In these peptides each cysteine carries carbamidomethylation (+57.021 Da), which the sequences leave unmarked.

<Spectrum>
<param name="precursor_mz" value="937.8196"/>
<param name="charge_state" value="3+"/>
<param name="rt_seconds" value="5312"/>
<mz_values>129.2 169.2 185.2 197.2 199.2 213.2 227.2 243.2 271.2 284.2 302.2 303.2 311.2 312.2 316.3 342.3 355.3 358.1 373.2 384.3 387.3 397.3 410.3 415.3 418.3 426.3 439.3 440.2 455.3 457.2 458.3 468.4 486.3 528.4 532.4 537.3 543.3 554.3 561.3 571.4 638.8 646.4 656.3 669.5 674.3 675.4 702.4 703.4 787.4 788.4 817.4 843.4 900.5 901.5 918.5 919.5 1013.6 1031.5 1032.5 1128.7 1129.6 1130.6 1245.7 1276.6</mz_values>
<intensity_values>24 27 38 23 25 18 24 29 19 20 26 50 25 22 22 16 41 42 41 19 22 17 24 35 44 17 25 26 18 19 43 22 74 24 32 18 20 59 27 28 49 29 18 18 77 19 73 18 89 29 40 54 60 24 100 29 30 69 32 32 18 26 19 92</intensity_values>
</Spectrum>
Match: MKDDAIIILDPVNQDVITDGLNN[Deamidated]GVK
How sure: confident, 98%
Mods: deamidation on N23; Monoisotopic mass: 2810.4372 Da; Precursor mass error: -0.1 ppm; Share of listed intensity explained: 49%; Measured neutral mass: 2810.437 Da
Peaks accounted for: y3 303.2; y4 418.3; y5 532.4; y7 702.4; y8 817.4; y9 918.5; y10 1031.5; y11 1130.6; y12 1245.7; y24++ 1276.6; b5 561.3; b6 674.3; b7 787.4; b9 1013.6; b10 1128.7; y1-H2O 129.2; b2-NH3 243.2; b5-H2O 543.3; b6-H2O 656.3; a6 646.4; b6 isotope 675.4; y7 isotope 703.4; b7 isotope 788.4; y9 isotope 919.5; y10 isotope 1032.5; b10 isotope 1129.6

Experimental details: The sample: organism: Salmonella enterica serovar Typhimurium; material: cells; medium: M9CA medium with glucose. Cleaved with trypsin. Mass spectrometer: Orbitrap Fusion Lumos. Expect fragment mass errors of up to 0.5 m/z.